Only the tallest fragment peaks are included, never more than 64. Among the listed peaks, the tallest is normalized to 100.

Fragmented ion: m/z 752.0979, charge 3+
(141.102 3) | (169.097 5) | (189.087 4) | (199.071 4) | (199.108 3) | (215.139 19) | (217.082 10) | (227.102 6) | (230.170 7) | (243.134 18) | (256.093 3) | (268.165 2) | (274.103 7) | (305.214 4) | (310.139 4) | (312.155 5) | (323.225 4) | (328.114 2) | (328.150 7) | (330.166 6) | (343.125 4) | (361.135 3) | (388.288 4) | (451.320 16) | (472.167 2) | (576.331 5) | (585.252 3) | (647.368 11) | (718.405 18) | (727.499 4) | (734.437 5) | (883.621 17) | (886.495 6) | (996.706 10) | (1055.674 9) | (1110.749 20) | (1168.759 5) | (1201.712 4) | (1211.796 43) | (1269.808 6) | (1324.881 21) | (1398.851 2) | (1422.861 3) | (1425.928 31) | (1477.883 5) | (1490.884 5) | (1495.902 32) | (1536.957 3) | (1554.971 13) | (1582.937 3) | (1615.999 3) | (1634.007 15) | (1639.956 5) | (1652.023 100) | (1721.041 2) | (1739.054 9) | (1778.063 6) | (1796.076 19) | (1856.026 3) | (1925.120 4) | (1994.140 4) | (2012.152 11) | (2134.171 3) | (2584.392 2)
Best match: LESEGSPETLTNLK(tmtpro)K(tmtpro) - near certain, 99%
Modifications: a TMTpro tag on K14 and a TMTpro tag on K15 | Error: +0.2 ppm | Matched intensity: 72% | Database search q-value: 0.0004 | Source protein: Very-long-chain (3R)-3-hydroxyacyl-CoA dehydratase (Hacd3, A6J5D7) | Observed mass: 2253.272 Da
Peak labels:
y9: 1652.02
y5: 1211.80
y7: 1425.93
y6: 1324.88
y4: 1110.75
y11: 1796.08
a2: 215.14
b2: 243.13
y2: 883.62
y1: 451.32
y9-H2O: 1634.01
y8: 1554.97
y13: 2012.15
y3: 996.71
internal-ES: 217.08
y10: 1739.05
internal-SEG: 274.10
internal-PET: 328.15
internal-PE: 227.10
b3: 330.17
y11-H2O: 1778.06
b3-H2O: 312.16
internal-ES-CO: 189.09
whole tag: 305.21
internal-ES-H2O: 199.07
y13-H2O: 1994.14
y12: 1925.12
internal-PET-H2O: 310.14
y8-H2O: 1536.96
internal-SEG-H2O: 256.09
internal-PE-CO: 199.11
b6-H2O: 585.25
internal-SEGS: 361.14
y10-H2O: 1721.04

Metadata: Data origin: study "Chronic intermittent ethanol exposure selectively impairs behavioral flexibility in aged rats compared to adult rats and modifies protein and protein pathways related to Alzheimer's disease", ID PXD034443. The sample was prepared from Rattus norvegicus. The sample: material: hippocampus; time: young adult (8 weeks old at start); tmt mix: ethanol gavage and water gavage rats; fraction: 22. The peptides come from proteins digested with trypsin. The peptides were measured on Q Exactive HF.